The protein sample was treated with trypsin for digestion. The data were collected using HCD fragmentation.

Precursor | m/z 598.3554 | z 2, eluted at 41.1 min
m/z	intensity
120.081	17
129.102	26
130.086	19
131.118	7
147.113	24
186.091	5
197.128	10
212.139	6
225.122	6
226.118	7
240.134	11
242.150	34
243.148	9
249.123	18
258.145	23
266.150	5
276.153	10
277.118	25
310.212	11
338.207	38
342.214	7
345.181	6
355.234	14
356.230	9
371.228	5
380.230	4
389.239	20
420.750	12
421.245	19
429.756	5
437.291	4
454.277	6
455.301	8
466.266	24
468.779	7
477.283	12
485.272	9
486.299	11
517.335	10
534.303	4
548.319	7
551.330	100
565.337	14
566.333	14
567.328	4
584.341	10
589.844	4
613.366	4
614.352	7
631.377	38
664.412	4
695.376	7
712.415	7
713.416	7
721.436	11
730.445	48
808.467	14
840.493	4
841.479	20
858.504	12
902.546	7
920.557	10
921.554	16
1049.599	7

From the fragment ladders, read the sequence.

The precursor is at m/z 598.3554, its charge is 2+, and its neutral mass is 1194.696 Da.

y ladder, starting at 19.018 for water plus a proton, read from the C-terminus:
y1 147.113: +128.095 = K
y2 276.153: +129.040 = E
y3 389.239: +113.086 = L/I
y4 517.335: +128.096 = K
y5 631.377: +114.042 = N
y6 730.445: +99.068 = V
y7 858.504: +128.059 = Q
From the end of the y ladder to the whole peptide (MH+): 337.20 = a stretch of undetermined residues

The b ions, taken from the N-terminus, build up from a proton (1.007):
b 225.122: +224.115 = a stretch of undetermined residues
b 338.207: +113.085 = L/I
b 466.266: +128.059 = Q
b 565.337: +99.071 = V
b 920.557: +355.220 = a stretch of undetermined residues
b 1049.599: +129.042 = E
What is left from the last b ion to MH+ less water: 128.09 = K

These steps get as far as <gap 224.115>LQVNKLEK, leaving the gaps open. Any L could be I.

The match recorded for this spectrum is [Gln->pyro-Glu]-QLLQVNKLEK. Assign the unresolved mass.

The gap of 224.115 is [Gln->pyro-Glu]-QL, calculated 224.116.
Calculated mass 1194.697 Da; observed 1194.696 Da.

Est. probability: 99%
Fragment assignments: 147.113 -> y1, 276.153 -> y2, 389.239 -> y3, 517.335 -> y4, 631.377 -> y5, 730.445 -> y6, 858.504 -> y7, 429.756 -> y7(2+), 486.299 -> y8(2+), 225.122 -> b2, 338.207 -> b3, 466.266 -> b4, 565.337 -> b5, 920.557 -> b8, 1049.599 -> b9, 129.102 -> y1-18, 130.086 -> y1-17, 258.145 -> y2-18, 371.228 -> y3-18, 613.366 -> y5-18, 614.352 -> y5-17, 713.416 -> y6-17, 840.493 -> y7-18, 841.479 -> y7-17, 420.750 -> y7-18(2+), 421.245 -> y7-17(2+), 902.546 -> b8-18, 197.128 -> a2, 310.212 -> a3, 589.844 -> precursor-17(2+), 242.150 -> LQ internal, 342.214 -> VNK internal, 355.234 -> LLQ internal, 356.230 -> NKL internal, 455.301 -> VNKL internal, 485.272 -> NKLE internal